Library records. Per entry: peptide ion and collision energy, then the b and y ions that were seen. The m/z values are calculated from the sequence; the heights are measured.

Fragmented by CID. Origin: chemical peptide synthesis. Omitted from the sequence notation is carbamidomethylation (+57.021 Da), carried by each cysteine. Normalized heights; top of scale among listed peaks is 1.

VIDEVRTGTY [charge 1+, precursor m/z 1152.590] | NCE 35
    ion at 457.229, 0.03 = b(4)
    ion at 556.298, 0.02 = b(5)
    ion at 597.299, 0.04 = y(5)
    ion at 696.367, 0.70 = y(6)
    ion at 712.399, 0.13 = b(6)
    ion at 813.446, 0.03 = b(7)
    ion at 825.410, 1.00 = y(7)
    ion at 870.468, 0.03 = b(8)
    ion at 940.437, 0.06 = y(8)
    ion at 971.516, 0.28 = b(9)
    ion at 1053.521, 0.01 = y(9)

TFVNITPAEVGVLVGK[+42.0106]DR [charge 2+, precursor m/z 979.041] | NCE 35
    ion at 290.146, 0.01 = y(2)
    ion at 460.251, 0.02 = y(3)
    ion at 462.235, 0.02 = b(4)
    ion at 517.273, 0.20 = y(4)
    ion at 557.317, 0.03 = y(10)++
    ion at 575.319, 0.10 = b(5)
    ion at 616.341, 0.09 = y(5)
    ion at 641.362, 0.08 = y(12)++
    ion at 676.366, 0.16 = b(6)
    ion at 691.886, 0.02 = y(13)++
    ion at 729.425, 0.21 = y(6)
    ion at 773.419, 0.01 = b(7)
    ion at 805.449, 0.03 = y(15)++
    ion at 828.494, 0.03 = y(7)
    ion at 834.472, 0.02 = b(16)++
    ion at 844.456, 0.02 = b(8)
    ion at 854.983, 0.05 = y(16)++
    ion at 885.515, 0.24 = y(8)
    ion at 928.517, 0.01 = y(17)++
    ion at 984.584, 0.05 = y(9)
    ion at 1072.567, 0.10 = b(10)
    ion at 1113.626, 0.07 = y(10)
    ion at 1129.589, 0.02 = b(11)
    ion at 1184.663, 0.03 = y(11)
    ion at 1228.657, 0.08 = b(12)
    ion at 1281.716, 1.00 = y(12)
    ion at 1341.741, 0.04 = b(13)
    ion at 1382.764, 0.58 = y(13)
    ion at 1440.810, 0.14 = b(14)
    ion at 1495.848, 0.03 = y(14)
    ion at 1497.831, 0.01 = b(15)
    ion at 1609.891, 0.03 = y(15)
    ion at 1667.937, 0.02 = b(16)
    ion at 1782.964, 0.02 = b(17)

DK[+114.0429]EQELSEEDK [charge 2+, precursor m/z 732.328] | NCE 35
    ion at 262.140, 0.13 = y(2)
    ion at 358.172, 0.21 = b(2)
    ion at 372.662, 0.03 = b(5)++
    ion at 391.182, 0.12 = y(3)
    ion at 487.215, 0.29 = b(3)
    ion at 520.225, 0.21 = y(4)
    ion at 607.257, 1.00 = y(5)
    ion at 615.273, 0.08 = b(4)
    ion at 674.815, 0.46 = y(10)++
    ion at 720.341, 0.47 = y(6)
    ion at 744.316, 0.07 = b(5)
    ion at 849.384, 0.46 = y(7)
    ion at 857.400, 0.31 = b(6)
    ion at 944.432, 0.11 = b(7)
    ion at 977.442, 0.48 = y(8)
    ion at 1073.475, 0.12 = b(8)
    ion at 1106.485, 0.87 = y(9)
    ion at 1202.517, 0.15 = b(9)
    ion at 1317.544, 0.11 = b(10)

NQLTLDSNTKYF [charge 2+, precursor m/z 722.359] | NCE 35
    ion at 243.109, 0.11 = b(2)
    ion at 329.150, 0.37 = y(2)
    ion at 356.193, 0.16 = b(3)
    ion at 457.245, 0.18 = y(3)
    ion at 558.292, 0.13 = y(4)
    ion at 570.325, 0.06 = b(5)
    ion at 601.309, 0.02 = y(10)++
    ion at 639.820, 1.00 = b(11)++
    ion at 665.338, 0.04 = y(11)++
    ion at 672.335, 0.06 = y(5)
    ion at 685.352, 0.18 = b(6)
    ion at 759.367, 0.16 = y(6)
    ion at 772.384, 0.04 = b(7)
    ion at 874.394, 0.28 = y(7)
    ion at 886.427, 0.05 = b(8)
    ion at 987.474, 0.43 = b(9)
    ion at 1088.526, 0.34 = y(9)
    ion at 1115.569, 0.98 = b(10)
    ion at 1201.610, 0.24 = y(10)
    ion at 1278.632, 0.09 = b(11)

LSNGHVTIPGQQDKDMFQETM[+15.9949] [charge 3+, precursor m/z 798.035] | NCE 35
    ion at 267.101, 0.07 = y(2)
    ion at 396.144, 0.05 = y(3)
    ion at 411.727, 0.02 = b(8)++
    ion at 488.764, 0.03 = b(10)++
    ion at 509.247, 0.02 = b(5)
    ion at 523.220, 0.01 = y(8)++
    ion at 524.202, 0.08 = y(4)
    ion at 552.793, 0.04 = b(11)++
    ion at 580.734, 0.02 = y(9)++
    ion at 608.315, 0.05 = b(6)
    ion at 616.823, 0.04 = b(12)++
    ion at 644.763, 0.03 = y(10)++
    ion at 671.271, 0.10 = y(5)
    ion at 674.336, 0.04 = b(13)++
    ion at 708.792, 0.02 = y(11)++
    ion at 709.363, 0.13 = b(7)
    ion at 737.303, 0.08 = y(12)++
    ion at 738.384, 0.05 = b(14)++
    ion at 785.829, 0.25 = y(13)++
    ion at 822.447, 0.38 = b(8)
    ion at 842.371, 0.05 = y(14)++
    ion at 861.417, 0.34 = b(16)++
    ion at 892.895, 0.02 = y(15)++
    ion at 917.338, 0.02 = y(7)
    ion at 919.500, 0.01 = b(9)
    ion at 934.952, 0.56 = b(17)++
    ion at 942.429, 0.02 = y(16)++
    ion at 976.521, 0.03 = b(10)
    ion at 998.981, 0.74 = b(18)++
    ion at 1010.959, 0.02 = y(17)++
    ion at 1039.469, 0.01 = y(18)++
    ion at 1045.433, 0.03 = y(8)
    ion at 1063.502, 1.00 = b(19)++
    ion at 1096.491, 0.04 = y(19)++
    ion at 1104.580, 0.11 = b(11)
    ion at 1114.026, 0.82 = b(20)++
    ion at 1160.460, 0.03 = y(9)
    ion at 1288.518, 0.02 = y(10)
    ion at 1347.665, 0.02 = b(13)

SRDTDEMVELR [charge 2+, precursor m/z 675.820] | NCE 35
    ion at 244.140, 0.05 = b(2)
    ion at 288.203, 0.34 = y(2)
    ion at 359.167, 0.12 = b(3)
    ion at 417.246, 0.08 = y(3)
    ion at 418.166, 0.02 = b(7)++
    ion at 460.215, 0.02 = b(4)
    ion at 467.700, 0.02 = b(8)++
    ion at 516.314, 0.09 = y(4)
    ion at 532.222, 0.02 = b(9)++
    ion at 554.253, 0.02 = y(9)++
    ion at 575.242, 1.00 = b(5)
    ion at 588.764, 0.02 = b(10)++
    ion at 632.304, 0.11 = y(10)++
    ion at 647.354, 0.44 = y(5)
    ion at 704.285, 0.15 = b(6)
    ion at 776.397, 0.99 = y(6)
    ion at 835.325, 0.10 = b(7)
    ion at 891.424, 0.09 = y(7)
    ion at 934.393, 0.20 = b(8)
    ion at 992.472, 0.25 = y(8)
    ion at 1063.436, 0.82 = b(9)
    ion at 1107.499, 0.27 = y(9)
    ion at 1176.520, 0.17 = b(10)

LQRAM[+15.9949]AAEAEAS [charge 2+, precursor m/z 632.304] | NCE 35
    ion at 242.150, 0.02 = b(2)
    ion at 306.130, 0.01 = y(3)
    ion at 377.167, 0.03 = y(4)
    ion at 398.251, 0.02 = b(3)
    ion at 444.224, 0.05 = b(8)++
    ion at 469.288, 0.04 = b(4)
    ion at 479.742, 0.08 = b(9)++
    ion at 506.209, 0.08 = y(5)
    ion at 544.264, 0.60 = b(10)++
    ion at 575.761, 0.03 = y(11)++
    ion at 577.246, 0.02 = y(6)
    ion at 579.782, 1.00 = b(11)++
    ion at 616.324, 0.08 = b(5)
    ion at 648.284, 0.01 = y(7)
    ion at 687.361, 0.04 = b(6)
    ion at 758.398, 0.13 = b(7)
    ion at 866.356, 0.03 = y(9)
    ion at 887.440, 0.19 = b(8)
    ion at 958.477, 0.11 = b(9)
    ion at 1022.457, 0.03 = y(10)
    ion at 1087.520, 0.07 = b(10)